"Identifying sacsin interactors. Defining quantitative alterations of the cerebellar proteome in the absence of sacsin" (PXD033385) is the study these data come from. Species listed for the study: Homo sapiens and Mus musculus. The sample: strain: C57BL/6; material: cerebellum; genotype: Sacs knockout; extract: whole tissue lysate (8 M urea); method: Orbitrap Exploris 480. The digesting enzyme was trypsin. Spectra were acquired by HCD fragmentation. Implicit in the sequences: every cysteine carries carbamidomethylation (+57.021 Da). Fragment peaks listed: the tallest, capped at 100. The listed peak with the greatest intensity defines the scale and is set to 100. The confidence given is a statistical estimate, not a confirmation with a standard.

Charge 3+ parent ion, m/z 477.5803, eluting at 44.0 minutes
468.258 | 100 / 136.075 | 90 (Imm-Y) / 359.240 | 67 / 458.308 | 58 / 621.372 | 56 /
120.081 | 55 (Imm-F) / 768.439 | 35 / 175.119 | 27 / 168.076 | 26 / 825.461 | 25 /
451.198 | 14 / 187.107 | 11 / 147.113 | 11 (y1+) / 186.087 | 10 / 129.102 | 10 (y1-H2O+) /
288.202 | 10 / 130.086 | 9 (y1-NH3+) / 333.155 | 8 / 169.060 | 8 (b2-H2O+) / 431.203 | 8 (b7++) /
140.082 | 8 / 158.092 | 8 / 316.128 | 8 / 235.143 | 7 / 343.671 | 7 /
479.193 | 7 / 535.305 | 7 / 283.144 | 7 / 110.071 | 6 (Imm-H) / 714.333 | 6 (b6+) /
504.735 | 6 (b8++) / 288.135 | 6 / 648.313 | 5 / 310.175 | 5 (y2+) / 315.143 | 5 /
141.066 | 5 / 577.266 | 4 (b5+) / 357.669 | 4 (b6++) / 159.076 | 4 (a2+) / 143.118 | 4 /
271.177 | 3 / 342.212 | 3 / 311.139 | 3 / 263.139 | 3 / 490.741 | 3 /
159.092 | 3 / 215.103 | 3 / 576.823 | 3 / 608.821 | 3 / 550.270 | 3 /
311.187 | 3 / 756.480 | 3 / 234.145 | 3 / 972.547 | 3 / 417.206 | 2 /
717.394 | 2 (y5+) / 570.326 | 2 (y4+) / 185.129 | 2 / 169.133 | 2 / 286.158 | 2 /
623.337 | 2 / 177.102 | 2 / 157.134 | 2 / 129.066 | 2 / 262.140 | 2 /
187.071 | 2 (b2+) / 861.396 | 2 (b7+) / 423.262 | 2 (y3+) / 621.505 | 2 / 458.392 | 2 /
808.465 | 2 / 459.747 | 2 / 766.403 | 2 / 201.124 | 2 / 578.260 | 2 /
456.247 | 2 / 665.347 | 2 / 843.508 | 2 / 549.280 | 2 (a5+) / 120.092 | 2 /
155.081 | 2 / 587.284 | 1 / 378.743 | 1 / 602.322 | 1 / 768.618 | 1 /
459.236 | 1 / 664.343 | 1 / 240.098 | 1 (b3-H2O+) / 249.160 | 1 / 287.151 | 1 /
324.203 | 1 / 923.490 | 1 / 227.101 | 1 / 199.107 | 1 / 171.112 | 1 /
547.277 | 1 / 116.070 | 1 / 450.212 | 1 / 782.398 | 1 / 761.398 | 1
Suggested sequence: DAARYHFFLYK - 99%
Chemical formula: C70H95N17O16 | Bonds covered: 7 of 10 | Order not shown by the fragments: D1-A2, A3-Y5